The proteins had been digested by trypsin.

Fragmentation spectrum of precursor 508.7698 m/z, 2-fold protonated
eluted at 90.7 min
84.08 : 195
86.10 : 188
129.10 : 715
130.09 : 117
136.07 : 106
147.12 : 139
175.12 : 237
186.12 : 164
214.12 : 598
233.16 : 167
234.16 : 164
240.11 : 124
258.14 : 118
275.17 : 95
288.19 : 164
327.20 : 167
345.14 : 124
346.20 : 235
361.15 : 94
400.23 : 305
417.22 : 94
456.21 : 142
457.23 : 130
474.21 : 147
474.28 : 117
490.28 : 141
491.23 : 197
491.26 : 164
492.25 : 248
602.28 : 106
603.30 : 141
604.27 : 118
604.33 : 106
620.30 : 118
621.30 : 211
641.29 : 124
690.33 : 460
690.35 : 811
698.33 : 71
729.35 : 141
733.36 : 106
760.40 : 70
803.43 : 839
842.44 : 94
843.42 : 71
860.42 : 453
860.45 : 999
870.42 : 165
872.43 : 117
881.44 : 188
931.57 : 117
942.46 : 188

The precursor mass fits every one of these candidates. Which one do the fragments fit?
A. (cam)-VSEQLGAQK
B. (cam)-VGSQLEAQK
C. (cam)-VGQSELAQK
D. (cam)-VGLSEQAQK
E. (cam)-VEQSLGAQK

It is D, (cam)-VGLSEQAQK. Matched ions (b and y): 4 for A, 6 for B, 6 for C, 9 for D and 4 for E.

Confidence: 85%
Fragment matches:
imm. L/I 86.10
a1+ 129.10
y1-NH3+ 130.09
b2+ 214.12
y2-NH3+ 258.14
y2+ 275.17
b3+ 327.20
y3+ 346.20
y4-NH3+ 457.23
y5+ 603.30
y6+ 690.35
y7+ 803.43
y8-H2O+ 842.44
y8-NH3+ 843.42
y8+ 860.45
b8+ 870.42